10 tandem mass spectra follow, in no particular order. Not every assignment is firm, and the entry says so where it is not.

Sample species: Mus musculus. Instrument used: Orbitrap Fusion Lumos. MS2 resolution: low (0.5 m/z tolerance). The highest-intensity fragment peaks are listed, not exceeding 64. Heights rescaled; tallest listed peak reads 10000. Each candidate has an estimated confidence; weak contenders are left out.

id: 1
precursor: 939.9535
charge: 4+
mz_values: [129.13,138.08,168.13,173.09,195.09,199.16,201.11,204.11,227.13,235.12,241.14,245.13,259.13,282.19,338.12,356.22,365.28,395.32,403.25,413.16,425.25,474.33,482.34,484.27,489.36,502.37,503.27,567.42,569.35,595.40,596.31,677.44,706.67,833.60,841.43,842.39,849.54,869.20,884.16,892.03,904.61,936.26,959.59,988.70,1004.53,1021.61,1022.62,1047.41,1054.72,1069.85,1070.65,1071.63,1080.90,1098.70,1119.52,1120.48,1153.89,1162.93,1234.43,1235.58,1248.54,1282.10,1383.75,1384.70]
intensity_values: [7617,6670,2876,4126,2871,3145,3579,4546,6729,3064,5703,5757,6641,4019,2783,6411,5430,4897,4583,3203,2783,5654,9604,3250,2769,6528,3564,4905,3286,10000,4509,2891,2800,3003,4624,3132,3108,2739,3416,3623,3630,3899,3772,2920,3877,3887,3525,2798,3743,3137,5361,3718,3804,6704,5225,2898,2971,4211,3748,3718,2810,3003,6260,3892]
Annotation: -
ID: unidentified

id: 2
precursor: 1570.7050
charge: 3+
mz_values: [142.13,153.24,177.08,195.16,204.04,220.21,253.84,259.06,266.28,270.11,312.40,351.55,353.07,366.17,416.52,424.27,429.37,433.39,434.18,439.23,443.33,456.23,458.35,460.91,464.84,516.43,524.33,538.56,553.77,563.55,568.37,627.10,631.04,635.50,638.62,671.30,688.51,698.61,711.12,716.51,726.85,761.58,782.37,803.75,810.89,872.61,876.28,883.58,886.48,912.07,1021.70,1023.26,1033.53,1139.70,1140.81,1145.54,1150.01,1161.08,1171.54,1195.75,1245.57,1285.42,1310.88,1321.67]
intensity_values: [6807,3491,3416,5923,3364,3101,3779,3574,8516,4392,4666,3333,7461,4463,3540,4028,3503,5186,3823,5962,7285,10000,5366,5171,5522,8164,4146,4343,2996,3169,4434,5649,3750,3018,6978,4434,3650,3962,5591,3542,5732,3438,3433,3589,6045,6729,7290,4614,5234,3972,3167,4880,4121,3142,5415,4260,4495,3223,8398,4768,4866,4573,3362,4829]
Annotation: -
ID: unassigned

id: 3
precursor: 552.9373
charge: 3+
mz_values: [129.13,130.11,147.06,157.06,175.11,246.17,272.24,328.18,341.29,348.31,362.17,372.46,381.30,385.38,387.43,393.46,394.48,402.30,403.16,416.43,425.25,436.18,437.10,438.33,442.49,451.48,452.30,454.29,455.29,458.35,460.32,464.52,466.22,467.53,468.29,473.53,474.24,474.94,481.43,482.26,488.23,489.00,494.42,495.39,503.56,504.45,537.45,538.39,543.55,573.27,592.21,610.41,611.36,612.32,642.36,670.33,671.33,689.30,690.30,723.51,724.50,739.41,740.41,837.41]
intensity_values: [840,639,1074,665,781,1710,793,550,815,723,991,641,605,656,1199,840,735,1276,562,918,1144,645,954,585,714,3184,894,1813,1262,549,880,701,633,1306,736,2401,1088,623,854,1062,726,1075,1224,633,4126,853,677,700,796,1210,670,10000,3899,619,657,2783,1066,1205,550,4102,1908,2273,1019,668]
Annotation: -
ID: unassigned

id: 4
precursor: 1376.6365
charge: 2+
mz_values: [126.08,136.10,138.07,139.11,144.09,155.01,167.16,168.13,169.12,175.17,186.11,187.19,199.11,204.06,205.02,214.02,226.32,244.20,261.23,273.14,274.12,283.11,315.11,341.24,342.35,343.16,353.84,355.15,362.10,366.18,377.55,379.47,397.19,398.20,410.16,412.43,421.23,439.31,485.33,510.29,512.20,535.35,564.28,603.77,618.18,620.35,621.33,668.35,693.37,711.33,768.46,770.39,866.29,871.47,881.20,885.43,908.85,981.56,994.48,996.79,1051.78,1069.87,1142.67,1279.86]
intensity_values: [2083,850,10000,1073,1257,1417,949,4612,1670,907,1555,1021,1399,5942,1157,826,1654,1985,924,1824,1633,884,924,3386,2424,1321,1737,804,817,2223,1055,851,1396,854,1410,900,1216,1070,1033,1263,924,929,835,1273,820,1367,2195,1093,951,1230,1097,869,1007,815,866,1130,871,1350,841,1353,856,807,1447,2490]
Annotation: -
ID: none found

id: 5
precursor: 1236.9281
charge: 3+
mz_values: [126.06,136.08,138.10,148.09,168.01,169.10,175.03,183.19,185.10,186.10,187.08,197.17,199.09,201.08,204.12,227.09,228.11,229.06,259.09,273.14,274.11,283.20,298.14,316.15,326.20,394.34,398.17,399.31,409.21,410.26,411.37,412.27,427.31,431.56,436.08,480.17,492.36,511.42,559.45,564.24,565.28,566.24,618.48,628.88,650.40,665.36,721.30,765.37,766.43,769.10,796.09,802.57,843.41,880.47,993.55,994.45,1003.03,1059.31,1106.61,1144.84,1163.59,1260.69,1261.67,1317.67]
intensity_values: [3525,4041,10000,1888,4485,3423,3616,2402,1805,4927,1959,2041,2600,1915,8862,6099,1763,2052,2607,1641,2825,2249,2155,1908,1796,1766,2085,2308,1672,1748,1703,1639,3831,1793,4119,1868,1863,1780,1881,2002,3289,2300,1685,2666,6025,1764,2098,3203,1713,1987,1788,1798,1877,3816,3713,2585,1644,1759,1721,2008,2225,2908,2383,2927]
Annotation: -
ID: unknown

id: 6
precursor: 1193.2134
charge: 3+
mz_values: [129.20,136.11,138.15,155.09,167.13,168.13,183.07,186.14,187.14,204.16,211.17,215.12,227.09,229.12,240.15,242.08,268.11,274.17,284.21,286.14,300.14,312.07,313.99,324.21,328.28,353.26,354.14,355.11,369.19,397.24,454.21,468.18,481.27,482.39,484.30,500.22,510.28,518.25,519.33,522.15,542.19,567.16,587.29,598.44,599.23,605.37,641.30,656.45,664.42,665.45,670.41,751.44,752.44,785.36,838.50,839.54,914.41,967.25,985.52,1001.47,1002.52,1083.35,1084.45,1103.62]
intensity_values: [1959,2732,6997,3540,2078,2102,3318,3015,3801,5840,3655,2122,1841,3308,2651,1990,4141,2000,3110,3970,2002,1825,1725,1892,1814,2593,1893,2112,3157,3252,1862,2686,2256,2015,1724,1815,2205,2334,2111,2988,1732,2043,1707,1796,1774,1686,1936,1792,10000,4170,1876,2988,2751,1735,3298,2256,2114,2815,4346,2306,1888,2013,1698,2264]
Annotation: -
ID: none found

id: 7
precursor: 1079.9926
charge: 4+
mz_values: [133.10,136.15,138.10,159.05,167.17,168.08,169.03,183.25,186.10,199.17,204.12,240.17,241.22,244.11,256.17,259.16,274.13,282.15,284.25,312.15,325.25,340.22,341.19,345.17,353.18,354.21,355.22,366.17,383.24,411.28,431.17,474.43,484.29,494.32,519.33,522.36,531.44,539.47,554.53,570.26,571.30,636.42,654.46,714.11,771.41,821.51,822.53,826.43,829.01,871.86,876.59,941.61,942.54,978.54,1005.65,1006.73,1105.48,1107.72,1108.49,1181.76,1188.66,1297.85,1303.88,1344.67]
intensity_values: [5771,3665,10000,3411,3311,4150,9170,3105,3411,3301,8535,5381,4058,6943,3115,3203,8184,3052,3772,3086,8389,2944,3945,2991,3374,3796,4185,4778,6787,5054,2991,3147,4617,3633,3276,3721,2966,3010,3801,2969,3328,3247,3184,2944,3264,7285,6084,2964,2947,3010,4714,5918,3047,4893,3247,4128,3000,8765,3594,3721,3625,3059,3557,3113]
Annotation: -
ID: unidentified

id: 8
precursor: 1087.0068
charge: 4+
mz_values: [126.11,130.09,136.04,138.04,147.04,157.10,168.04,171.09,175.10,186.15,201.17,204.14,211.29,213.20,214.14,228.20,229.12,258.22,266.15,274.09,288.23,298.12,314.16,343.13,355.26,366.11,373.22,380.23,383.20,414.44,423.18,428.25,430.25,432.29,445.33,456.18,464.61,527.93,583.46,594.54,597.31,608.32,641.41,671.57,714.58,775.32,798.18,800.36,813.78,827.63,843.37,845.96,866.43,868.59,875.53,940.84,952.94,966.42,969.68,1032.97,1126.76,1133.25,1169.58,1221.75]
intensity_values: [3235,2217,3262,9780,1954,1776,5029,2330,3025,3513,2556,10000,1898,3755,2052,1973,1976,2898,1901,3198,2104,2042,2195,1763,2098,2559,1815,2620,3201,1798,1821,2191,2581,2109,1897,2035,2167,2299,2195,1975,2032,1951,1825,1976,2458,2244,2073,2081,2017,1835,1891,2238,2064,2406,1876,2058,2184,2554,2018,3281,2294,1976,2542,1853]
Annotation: -
ID: unknown

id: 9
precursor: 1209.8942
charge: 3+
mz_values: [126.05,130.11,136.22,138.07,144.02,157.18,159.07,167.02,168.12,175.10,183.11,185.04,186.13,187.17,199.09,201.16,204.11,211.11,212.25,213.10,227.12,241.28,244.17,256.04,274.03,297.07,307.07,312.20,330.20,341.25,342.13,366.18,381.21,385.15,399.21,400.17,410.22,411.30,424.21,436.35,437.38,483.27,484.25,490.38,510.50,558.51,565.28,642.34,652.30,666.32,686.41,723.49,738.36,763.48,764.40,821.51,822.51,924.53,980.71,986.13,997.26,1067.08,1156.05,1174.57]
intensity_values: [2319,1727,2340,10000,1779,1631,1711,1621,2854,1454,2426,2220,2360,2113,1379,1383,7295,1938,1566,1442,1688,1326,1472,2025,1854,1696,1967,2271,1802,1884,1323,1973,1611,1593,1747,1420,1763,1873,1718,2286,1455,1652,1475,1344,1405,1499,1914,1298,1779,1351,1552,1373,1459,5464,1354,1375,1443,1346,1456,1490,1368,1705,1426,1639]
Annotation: -
ID: unassigned

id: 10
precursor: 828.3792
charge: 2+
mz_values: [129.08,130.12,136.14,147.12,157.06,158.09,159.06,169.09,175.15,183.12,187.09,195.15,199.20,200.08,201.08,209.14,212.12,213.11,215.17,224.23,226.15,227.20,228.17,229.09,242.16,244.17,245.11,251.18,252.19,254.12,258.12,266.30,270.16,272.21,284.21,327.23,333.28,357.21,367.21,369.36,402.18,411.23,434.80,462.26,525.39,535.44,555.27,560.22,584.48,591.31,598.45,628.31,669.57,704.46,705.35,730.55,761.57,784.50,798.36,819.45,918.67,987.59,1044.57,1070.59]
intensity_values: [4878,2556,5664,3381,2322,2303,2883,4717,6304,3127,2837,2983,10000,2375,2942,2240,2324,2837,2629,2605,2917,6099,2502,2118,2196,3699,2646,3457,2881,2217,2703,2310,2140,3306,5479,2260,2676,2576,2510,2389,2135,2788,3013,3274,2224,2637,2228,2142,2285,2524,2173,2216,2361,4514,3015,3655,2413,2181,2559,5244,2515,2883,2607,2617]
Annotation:
| m/z | ion |
|---|---|
| 175.15 | y1 +R |
| 333.28 | y3 +TG |
| 462.26 | y4 +E |
| 591.31 | y5 +E |
| 704.46 | y6 +L |
| 227.20 | b2 +IL |
| 284.21 | b3 +G |
| 157.06 | y1-H2O |
| 215.17 | y2-NH3 |
| 987.59 | y9-H3PO4 |
| 209.14 | b2-H2O |
| 266.30 | b3-H2O |
| 199.20 | a2 |
| 327.23 | a4 |
ID: ILGADTS[Phospho]VDLEETGR
Match confidence: leaning
Close rivals: ILGADT[Phospho]SVDLEETGR - doubtful
Too few site-determining ions to place the modification firmly.
Species: Mus musculus